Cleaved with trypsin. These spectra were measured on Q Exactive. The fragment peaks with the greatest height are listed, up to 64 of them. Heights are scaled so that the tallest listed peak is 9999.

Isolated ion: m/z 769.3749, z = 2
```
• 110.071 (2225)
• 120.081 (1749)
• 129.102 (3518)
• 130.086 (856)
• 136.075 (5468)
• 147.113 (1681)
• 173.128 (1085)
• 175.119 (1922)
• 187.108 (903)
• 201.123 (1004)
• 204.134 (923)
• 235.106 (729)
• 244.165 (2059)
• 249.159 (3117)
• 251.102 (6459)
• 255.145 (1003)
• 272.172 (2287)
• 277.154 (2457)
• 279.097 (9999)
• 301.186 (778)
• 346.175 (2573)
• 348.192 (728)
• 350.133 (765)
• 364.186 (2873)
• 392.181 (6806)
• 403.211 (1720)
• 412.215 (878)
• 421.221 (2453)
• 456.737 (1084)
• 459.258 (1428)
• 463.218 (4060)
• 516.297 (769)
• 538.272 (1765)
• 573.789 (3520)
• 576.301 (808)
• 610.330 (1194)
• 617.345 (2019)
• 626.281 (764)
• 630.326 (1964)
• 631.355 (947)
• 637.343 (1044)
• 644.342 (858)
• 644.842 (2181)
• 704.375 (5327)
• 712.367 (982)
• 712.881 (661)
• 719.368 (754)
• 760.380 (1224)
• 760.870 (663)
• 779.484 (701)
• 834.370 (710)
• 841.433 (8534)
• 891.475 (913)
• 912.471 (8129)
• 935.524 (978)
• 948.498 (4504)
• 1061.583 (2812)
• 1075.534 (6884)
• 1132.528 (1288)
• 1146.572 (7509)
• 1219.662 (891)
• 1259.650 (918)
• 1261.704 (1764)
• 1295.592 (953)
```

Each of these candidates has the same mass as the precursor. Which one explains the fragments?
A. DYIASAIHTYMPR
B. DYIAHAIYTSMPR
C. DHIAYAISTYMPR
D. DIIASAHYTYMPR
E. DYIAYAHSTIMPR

Candidate E.

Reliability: firm, 99%
Matched peaks: y1+ +R 175.12; y2+ +P 272.17; y3+ +M 403.21; y4+ +I 516.30; y5+ +T 617.35; y6+ +S 704.38; y7+ +H 841.43; y7++ 421.22; y8+ +A 912.47; y8++ 456.74; y9+ +Y 1075.53; y9++ 538.27; y10+ +A 1146.57; y10++ 573.79; y11+ +I 1259.65; y11++ 630.33; b2+ +DY 279.10; b3+ +I 392.18; b4+ +A 463.22; b5+ +Y 626.28; b7+ +AH 834.37; y2-NH3+ 255.15; y7-H2O++ 412.22; a2+ 251.10; a3+ 364.19; int(AY) 235.11; int(YI-CO) 249.16; int(YI) 277.15; int(YIA) 348.19; Imm-H 110.07; Imm-Y 136.08